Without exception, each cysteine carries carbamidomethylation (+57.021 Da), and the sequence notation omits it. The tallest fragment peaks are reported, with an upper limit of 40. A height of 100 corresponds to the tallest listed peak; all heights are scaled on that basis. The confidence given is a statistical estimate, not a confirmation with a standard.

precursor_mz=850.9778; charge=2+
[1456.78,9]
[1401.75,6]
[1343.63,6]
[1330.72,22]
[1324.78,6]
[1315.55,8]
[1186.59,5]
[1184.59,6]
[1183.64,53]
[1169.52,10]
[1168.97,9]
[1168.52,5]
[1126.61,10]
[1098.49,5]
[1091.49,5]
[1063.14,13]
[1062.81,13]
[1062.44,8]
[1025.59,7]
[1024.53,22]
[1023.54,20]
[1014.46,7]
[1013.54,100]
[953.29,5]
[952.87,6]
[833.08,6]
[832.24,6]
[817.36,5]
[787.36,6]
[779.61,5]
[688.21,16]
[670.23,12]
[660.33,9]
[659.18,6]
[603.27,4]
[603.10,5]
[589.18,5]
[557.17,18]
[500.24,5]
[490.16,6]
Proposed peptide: EGLAFGLPVTLLIDDK, 0.90; alternatively EGLAFGLPVTLLLDDK, 0.10
Leucine and isoleucine cannot be told apart here.
Mods: none; Monoisotopic mass: 1699.9396 Da; Mass error: +0.8 ppm; Bond coverage: 9 of 15; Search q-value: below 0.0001; Order not shown by the fragments: E1-L3, P8-V9, T10-L11, D14-K16
Assigned peaks for the leading candidate:
[1456.78,9] = ?
[1401.75,6] = y13
[1343.63,6] = ?
[1330.72,22] = y12
[1324.78,6] = b13
[1315.55,8] = ?
[1186.59,5] = ?
[1184.59,6] = y11 13C
[1183.64,53] = y11
[1169.52,10] = ?
[1168.97,9] = ?
[1168.52,5] = ?
[1126.61,10] = y10
[1098.49,5] = b11
[1091.49,5] = ?
[1063.14,13] = ?
[1062.81,13] = ?
[1062.44,8] = ?
[1025.59,7] = ?
[1024.53,22] = ?
[1023.54,20] = ?
[1014.46,7] = y9 13C
[1013.54,100] = y9
[953.29,5] = ?
[952.87,6] = ?
[833.08,6] = ?
[832.24,6] = ?
[817.36,5] = y7
[787.36,6] = ?
[779.61,5] = ?
[688.21,16] = b7
[670.23,12] = b7-18
[660.33,9] = a7
[659.18,6] = ?
[603.27,4] = y5
[603.10,5] = ?
[589.18,5] = ?
[557.17,18] = b6-18
[500.24,5] = b5-18
[490.16,6] = y4

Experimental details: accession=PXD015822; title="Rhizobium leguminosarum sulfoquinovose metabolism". Species of origin: Rhizobium cf. leguminosarum. Enzyme used for proteolysis: trypsin. Run on LTQ Orbitrap Elite, fragmented with CID. Fragments were measured at unit resolution, so match them within 0.5 m/z.